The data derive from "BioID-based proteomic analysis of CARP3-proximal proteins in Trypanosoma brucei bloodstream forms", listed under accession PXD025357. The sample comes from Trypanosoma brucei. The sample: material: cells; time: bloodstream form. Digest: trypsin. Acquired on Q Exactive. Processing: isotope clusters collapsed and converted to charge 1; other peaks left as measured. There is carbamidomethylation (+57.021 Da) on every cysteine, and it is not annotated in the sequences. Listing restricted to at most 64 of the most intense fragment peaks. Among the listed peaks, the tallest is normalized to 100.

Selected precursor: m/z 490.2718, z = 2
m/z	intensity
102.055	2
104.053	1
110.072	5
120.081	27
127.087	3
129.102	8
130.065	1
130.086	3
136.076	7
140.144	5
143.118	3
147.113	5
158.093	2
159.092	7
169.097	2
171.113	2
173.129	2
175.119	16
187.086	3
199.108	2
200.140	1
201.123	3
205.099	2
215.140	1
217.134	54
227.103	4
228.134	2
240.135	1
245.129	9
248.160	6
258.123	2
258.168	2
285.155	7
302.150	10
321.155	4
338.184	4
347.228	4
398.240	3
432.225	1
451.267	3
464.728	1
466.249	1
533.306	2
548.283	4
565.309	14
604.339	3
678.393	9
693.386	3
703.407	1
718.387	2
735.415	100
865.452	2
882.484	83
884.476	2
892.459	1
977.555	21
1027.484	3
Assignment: PFGLNIYR (99%)
Modifications: none
Formula: C47H70N12O11
Theoretical neutral mass: 978.5287 Da
Precursor error: +0.4 ppm
Neutral mass: 978.529 Da
Identified fragments:
120.081 → Imm-F
136.076 → Imm-Y
143.118 → int. GL-CO
158.093 → y1-NH3
171.113 → int. GL
175.119 → y1
200.140 → int. LN-CO
205.099 → int. FG
217.134 → a2
228.134 → int. LN
245.129 → b2
285.155 → int. GLN
302.150 → b3
321.155 → y2-NH3
338.184 → y2
398.240 → int. GLNI
432.225 → int. FGLN
451.267 → y3
548.283 → y4-NH3
565.309 → y4
678.393 → y5
718.387 → y6-NH3
735.415 → y6
865.452 → y7-NH3
882.484 → y7